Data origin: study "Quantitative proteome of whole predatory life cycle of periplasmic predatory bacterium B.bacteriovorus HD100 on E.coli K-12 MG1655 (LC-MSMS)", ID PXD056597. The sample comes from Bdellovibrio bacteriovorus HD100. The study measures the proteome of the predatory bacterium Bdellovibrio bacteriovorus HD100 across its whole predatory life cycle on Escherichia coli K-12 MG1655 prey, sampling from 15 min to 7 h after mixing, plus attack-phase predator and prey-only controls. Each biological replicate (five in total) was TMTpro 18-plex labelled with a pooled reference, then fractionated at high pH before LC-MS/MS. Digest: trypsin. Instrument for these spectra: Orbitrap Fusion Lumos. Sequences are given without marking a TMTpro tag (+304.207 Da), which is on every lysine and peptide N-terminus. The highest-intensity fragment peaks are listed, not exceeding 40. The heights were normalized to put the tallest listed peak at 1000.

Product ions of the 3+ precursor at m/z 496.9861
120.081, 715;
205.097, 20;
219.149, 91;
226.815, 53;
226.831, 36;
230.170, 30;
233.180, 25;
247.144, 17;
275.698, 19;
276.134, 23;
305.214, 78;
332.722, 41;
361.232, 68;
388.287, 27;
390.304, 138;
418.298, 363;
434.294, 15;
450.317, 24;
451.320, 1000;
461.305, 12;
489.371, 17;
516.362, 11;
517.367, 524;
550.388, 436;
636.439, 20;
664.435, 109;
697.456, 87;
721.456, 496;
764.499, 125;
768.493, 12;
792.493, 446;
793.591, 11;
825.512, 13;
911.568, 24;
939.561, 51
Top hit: IVFGAFVK
Reliability: 99%
Chemical formula: C61[13C]14H119N11[15N]4O15
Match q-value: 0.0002
Observed mass: 1487.936 Da
Order not shown by the fragments: none
Assigned peaks:
120.081, 715 [immonium F];
205.097, 20 [int. FG];
219.149, 91 [int. VF-CO];
226.815, 53 [none];
226.831, 36 [none];
230.170, 30 [none];
233.180, 25 [none];
247.144, 17 [int. VF];
275.698, 19 [y2 2+];
276.134, 23 [int. FGA];
305.214, 78 [cleaved tag];
332.722, 41 [none];
361.232, 68 [none];
388.287, 27 [none];
390.304, 138 [a1];
418.298, 363 [b1];
434.294, 15 [y1-NH3];
450.317, 24 [none];
451.320, 1000 [y1];
461.305, 12 [none];
489.371, 17 [a2];
516.362, 11 [none];
517.367, 524 [b2];
550.388, 436 [y2];
636.439, 20 [a3];
664.435, 109 [b3];
697.456, 87 [y3];
721.456, 496 [b4];
764.499, 125 [a5];
768.493, 12 [y4];
792.493, 446 [b5];
793.591, 11 [none];
825.512, 13 [y5];
911.568, 24 [a6];
939.561, 51 [b6]